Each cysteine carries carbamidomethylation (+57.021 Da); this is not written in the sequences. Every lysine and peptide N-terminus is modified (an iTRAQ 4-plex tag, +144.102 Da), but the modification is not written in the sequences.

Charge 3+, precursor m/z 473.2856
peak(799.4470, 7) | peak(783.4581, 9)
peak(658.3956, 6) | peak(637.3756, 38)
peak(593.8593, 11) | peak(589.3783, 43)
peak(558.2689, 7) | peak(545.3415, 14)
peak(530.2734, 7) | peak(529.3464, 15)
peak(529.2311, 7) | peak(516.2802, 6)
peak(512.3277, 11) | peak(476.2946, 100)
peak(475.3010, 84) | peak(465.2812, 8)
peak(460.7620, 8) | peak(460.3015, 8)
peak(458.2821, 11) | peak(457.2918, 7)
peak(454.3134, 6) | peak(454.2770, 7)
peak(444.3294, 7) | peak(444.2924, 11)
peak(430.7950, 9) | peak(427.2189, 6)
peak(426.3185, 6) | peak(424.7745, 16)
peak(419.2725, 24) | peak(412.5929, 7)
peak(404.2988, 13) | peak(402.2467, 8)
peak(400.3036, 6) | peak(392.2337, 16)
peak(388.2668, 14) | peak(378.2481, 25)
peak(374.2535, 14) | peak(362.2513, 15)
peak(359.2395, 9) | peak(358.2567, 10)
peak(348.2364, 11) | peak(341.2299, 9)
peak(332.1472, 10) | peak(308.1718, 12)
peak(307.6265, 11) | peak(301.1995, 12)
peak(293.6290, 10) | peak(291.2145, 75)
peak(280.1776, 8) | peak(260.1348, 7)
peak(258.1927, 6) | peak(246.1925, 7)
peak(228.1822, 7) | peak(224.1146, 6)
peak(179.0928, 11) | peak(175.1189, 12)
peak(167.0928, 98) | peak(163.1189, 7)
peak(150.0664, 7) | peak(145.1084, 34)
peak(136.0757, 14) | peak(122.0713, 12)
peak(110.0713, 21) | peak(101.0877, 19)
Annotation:
136.0757,Imm-Y
145.1084,intact tag
291.2145,y1
374.2535,y4(2+)
378.2481,y2
430.7950,y5(2+)
457.2918,y3-18
475.3010,y3
512.3277,y6(2+)
530.2734,a3
558.2689,b3
593.8593,y7(2+)
Sequence: SYYLKPSK [99%]
Calculated monoisotopic mass: 1416.8342 Da | Precursor mass error: +0.5 ppm | Matched intensity: 28% | Bond coverage: 7 of 7 | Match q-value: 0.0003 | Protein's organism: Homo sapiens | Neutral mass: 1416.835 Da | Order not fixed by the main ion series: none

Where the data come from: The sample is from Homo sapiens. Recorded for this sample: material: brain vessel tissue; groups in itraq mix: control and three intracranial aneurysm subgroups (pooled). The protein sample was treated with trypsin for digestion. Acquired on LTQ Orbitrap with HCD.